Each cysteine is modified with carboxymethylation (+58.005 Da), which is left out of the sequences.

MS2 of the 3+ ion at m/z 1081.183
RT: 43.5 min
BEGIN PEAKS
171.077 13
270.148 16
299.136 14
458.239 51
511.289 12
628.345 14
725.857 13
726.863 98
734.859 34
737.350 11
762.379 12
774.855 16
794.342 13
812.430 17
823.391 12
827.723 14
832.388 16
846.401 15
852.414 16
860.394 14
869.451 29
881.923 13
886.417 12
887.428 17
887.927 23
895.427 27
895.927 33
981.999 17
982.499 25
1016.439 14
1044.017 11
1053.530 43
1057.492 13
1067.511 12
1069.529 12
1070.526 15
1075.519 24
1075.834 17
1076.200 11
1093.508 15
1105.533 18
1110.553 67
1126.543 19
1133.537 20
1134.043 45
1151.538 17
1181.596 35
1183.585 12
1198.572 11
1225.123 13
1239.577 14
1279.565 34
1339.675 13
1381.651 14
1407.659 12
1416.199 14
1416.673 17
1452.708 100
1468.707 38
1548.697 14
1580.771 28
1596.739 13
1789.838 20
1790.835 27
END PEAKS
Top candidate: GPSGP[Oxidation]P[Oxidation]GPDGNKGEP[Oxidation]GVLGAP[Oxidation]GTAGPSGPSGLPGER
Confidence: less likely
Alternatives: GPSGPP[Oxidation]GP[Oxidation]DGNKGEP[Oxidation]GVLGAP[Oxidation]GTAGPSGPSGLPGER [less likely]; GP[Oxidation]SGPP[Oxidation]GPDGNKGEP[Oxidation]GVLGAP[Oxidation]GTAGPSGPSGLPGER [less likely]
The doubt is over which residue is modified.
Observed mass: 3240.527 Da
Fragment assignments (top candidate): 171.077 [int(GP[Oxidation])] | 270.148 [int(P[Oxidation]GV)] | 299.136 [b4] | 458.239 [y4] | 511.289 [int(P[Oxidation]GVLGA)] | 628.345 [y6] | 726.863 [y16 2+] | 762.379 [y17 2+] | 774.855 [b17 2+] | 794.342 [b9] | 812.430 [y8] | 852.414 [y9-NH3] | 869.451 [y9] | 886.417 [b20-H2O 2+] | 895.427 [b20 2+] | 895.927 [b20 2+ 13C] | 981.999 [y22 2+] | 982.499 [y22 2+ 13C] | 1053.530 [y11] | 1057.492 [b24-H2O 2+] | 1075.519 [precursor-NH3 3+] | 1093.508 [b12] | 1110.553 [y12] | 1181.596 [y13] | 1279.565 [b14] | 1339.675 [y15] | 1452.708 [y16] | 1548.697 [b17] | 1580.771 [y18] | 1789.838 [b20] | 1790.835 [b20 13C]

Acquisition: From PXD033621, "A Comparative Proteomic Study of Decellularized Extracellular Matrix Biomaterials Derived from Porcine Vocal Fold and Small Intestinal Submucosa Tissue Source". The sample under study is from Sus scrofa. The sample: material: vocal fold; treatment: decellularized. Proteins were cut into peptides with trypsin. MS used: Orbitrap Fusion.